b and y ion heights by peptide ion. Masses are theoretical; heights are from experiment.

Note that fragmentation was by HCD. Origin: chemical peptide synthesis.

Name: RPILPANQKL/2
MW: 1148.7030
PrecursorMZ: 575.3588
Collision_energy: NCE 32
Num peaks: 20
132.102 3 y1
254.161 4 b2
260.197 34 y2
289.195 6 b5 2+
324.713 2 b6 2+
367.245 16 b3
381.735 10 b7 2+
388.255 3 y3
445.764 6 b8 2+
480.329 100 b4
502.298 3 y4
509.811 5 b9 2+
577.382 4 b5
648.419 47 b6
670.388 12 y6
762.462 62 b7
783.472 2 y7
890.521 60 b8
993.609 3 y9
1018.616 2 b9

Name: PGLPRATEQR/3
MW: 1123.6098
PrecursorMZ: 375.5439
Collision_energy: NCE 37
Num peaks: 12
155.081 41 b2
175.119 65 y1
261.163 1 b5 2+
268.166 5 b3
303.178 87 y2
380.707 3 y6 2+
429.233 44 y7 2+
432.220 8 y3
485.775 12 y8 2+
514.286 100 y9 2+
533.268 18 y4
604.305 51 y5

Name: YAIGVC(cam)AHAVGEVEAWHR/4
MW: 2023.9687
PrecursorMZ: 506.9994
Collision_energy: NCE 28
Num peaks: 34
175.119 11 y1
235.108 71 b2
249.632 4 y3 2+
285.151 11 y4 2+
312.178 15 y2
348.192 4 b3
349.672 9 y5 2+
399.206 16 y6 2+
405.213 2 b4
430.883 1 y11 3+
454.562 1 y12 3+
492.238 5 y8 2+
498.257 33 y3
507.905 15 y13 3+
540.928 14 y14 3+
541.773 3 y9 2+
559.935 77 y15 3+
569.294 45 y4
577.291 7 y10 2+
597.630 57 y16 3+
614.793 3 b12 2+
621.309 7 y17 3+
645.821 15 y11 2+
681.339 15 y12 2+
698.337 41 y5
761.354 48 y13 2+
797.405 12 y6
810.889 13 y14 2+
839.399 100 y15 2+
926.448 4 y7
983.469 22 y8
1082.538 8 y9
1153.575 7 y10
1290.634 2 y11

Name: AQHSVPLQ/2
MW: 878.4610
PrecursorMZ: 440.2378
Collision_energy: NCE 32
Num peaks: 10
147.076 100 y1
200.103 2 b2
260.160 13 y2
310.661 11 b6 2+
337.162 20 b3
357.213 12 y3
424.194 25 b4
523.262 31 b5
620.315 6 b6
733.399 4 b7

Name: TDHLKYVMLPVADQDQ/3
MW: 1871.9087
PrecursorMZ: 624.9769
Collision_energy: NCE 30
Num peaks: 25
147.076 100 y1
217.082 3 b2
262.103 57 y2
354.141 23 b3
390.162 5 y3
429.229 3 b7 2+
467.225 18 b4
494.750 12 b8 2+
505.189 4 y4
551.292 30 b9 2+
576.226 4 y5
595.320 7 b5
599.818 42 b10 2+
649.352 29 b11 2+
684.871 14 b12 2+
742.384 13 b13 2+
758.383 7 b6
772.347 16 y7
806.414 4 b14 2+
857.452 15 b7
863.927 4 b15 2+
988.492 21 b8
1101.576 57 b9
1297.697 4 b11
1368.734 2 b12

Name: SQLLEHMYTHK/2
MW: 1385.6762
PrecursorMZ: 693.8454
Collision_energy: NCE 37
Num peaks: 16
147.113 9 y1
216.098 100 b2
284.172 16 y2
329.182 34 b3
385.219 9 y3
408.695 5 y6 2+
442.266 3 b4
529.758 4 y8 2+
548.283 14 y4
679.323 12 y5
708.367 10 b6
816.382 17 y6
839.408 6 b7
945.425 11 y7
1058.509 10 y8
1171.593 6 y9

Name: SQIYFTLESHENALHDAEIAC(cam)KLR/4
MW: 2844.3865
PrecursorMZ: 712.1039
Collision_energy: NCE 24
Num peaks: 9
216.098 95 b2
329.182 27 b3
702.685 5 y18 3+
736.367 23 y19 3+
785.390 45 y20 3+
839.745 100 y21 3+
877.439 100 y22 3+
932.460 9 y16 2+
996.981 5 y17 2+

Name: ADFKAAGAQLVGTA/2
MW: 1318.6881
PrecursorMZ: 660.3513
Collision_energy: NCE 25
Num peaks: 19
187.071 5 b2
191.103 30 y2
248.124 26 y3
347.193 14 y4
430.717 37 b9 2+
460.277 10 y5
487.259 77 b10 2+
533.272 9 b5
536.793 37 b11 2+
565.304 19 b12 2+
588.335 7 y6
604.309 25 b6
615.828 27 b13 2+
661.330 15 b7
732.367 21 b8
860.426 74 b9
973.510 100 b10
1072.579 77 b11
1129.600 21 b12